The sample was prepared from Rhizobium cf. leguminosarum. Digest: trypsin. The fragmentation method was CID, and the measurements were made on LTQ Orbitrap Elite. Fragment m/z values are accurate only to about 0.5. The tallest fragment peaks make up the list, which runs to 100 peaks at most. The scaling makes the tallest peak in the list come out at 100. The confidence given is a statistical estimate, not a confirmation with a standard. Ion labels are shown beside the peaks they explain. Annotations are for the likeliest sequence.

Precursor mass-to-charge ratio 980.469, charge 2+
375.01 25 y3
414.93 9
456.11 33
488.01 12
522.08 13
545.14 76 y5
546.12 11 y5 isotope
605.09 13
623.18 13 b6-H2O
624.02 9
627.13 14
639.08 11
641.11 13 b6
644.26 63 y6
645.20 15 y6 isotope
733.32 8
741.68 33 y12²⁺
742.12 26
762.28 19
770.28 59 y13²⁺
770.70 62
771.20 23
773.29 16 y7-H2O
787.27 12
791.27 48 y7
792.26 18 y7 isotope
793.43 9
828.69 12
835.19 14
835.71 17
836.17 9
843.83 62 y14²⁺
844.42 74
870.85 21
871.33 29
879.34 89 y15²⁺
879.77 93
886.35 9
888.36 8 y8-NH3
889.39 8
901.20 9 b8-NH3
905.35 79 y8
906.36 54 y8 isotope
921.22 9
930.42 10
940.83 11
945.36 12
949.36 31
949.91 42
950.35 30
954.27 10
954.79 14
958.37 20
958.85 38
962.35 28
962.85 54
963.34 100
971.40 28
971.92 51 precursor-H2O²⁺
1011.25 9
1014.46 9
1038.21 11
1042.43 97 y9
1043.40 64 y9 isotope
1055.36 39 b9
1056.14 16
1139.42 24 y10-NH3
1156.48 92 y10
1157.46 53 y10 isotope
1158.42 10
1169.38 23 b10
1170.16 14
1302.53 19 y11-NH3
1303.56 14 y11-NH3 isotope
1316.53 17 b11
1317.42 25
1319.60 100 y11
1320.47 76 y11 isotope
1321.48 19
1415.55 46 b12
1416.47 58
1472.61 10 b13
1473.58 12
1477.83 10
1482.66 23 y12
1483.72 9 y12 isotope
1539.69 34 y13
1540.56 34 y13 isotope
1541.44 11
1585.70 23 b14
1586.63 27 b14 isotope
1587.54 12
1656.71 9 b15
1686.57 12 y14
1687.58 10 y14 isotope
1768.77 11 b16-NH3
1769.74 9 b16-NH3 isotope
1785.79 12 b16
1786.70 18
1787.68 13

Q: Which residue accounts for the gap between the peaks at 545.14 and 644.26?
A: It works out to 99.12, which fits valine (V) (residue mass 99.07).

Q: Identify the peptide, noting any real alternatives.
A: TTAFGYYNHNFVGLAER
P(correct): 99%

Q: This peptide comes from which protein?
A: Sarcosine oxidase subunit alpha (A4U53_05055, A0A179BGB1, Rhizobium leguminosarum), residues 245 to 261 (not unique: other genes encoding it, 19).

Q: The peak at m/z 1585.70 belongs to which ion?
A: The m/z 1585.70 peak is b14, meaning the first 14 residues (TTAFGYYNHNFVGL), charge 1+.